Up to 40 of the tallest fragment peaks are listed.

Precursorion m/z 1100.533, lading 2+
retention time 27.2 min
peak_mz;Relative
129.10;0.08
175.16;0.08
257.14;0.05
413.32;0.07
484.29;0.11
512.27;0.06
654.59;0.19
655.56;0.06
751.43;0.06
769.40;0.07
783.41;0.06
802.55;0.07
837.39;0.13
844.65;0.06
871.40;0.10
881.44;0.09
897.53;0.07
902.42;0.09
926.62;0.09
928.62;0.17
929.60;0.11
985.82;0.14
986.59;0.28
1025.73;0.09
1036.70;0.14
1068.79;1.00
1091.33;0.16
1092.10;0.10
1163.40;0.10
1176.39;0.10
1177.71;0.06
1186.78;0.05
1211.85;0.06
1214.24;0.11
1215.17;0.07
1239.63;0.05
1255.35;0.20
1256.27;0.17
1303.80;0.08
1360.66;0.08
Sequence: AGGVAGVAGEAGPPLDREGSASM[+15.9949]K (confidence 0.90)
Chemical formula: C90H150N28O34S
Theoretical neutral mass: 2199.0590 Da
Bond coverage: 7 of 23
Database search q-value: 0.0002
From protein: DENN domain-containing protein 2B (Dennd2b, Q924W7)
Species: Mus musculus
Precursor neutral mass: 2199.051 Da
Residues the ladder does not order: A1-G2, G3-G6, A8-E10, P13-D16, R17-K24
Ion assignments: 129.10 b2, 257.14 a4, 413.32 b6, 484.29 a7, 512.27 b7, 751.43 b10-H2O, 769.40 b10, 881.44 y8, 897.53 b12, 1036.70 y22²⁺, 1186.78 b15-H2O, 1303.80 y12, 1360.66 y13

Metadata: Taxon: Mus musculus. Conditions of this sample: strain: TX1072 female embryonic stem cell line or derived clone; material: embryonic stem cell nuclear extract; extract: anti-FLAG immunoprecipitation, on-bead digest. Digestion: trypsin. The measurements used Orbitrap Fusion as the mass spectrometer and HCD for fragmentation. MS2 resolution: low (0.5 m/z tolerance).